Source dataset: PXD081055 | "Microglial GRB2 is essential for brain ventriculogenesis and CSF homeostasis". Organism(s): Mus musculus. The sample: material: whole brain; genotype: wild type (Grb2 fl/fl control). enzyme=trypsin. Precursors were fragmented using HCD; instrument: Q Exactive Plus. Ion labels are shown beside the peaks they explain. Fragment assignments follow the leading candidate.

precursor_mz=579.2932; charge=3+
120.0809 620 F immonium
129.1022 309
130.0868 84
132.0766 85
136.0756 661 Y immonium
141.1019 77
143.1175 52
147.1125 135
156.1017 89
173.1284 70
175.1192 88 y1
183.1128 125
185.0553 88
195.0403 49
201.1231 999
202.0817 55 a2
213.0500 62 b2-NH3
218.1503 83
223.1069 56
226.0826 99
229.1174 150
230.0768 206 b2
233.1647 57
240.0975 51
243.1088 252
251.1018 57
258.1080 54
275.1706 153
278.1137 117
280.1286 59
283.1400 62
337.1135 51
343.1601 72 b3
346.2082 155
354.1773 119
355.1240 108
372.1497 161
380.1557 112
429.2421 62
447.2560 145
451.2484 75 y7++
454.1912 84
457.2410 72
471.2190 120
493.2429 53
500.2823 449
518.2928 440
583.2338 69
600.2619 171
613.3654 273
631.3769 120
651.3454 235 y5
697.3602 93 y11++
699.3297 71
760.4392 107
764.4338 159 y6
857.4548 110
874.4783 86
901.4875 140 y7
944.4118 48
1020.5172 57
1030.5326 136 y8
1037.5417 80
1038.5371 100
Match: DNLSYIEHIFEISR (99%)
PTMs: none; Molecular formula: C78H118N20O25; Theoretical neutral mass: 1734.8577 Da; Share of listed intensity explained: 28%; Backbone bonds with an ion: 7 of 13; Precursor neutral mass: 1734.858 Da; Order not shown by the fragments: D1-N2, S4-I6, F10-S13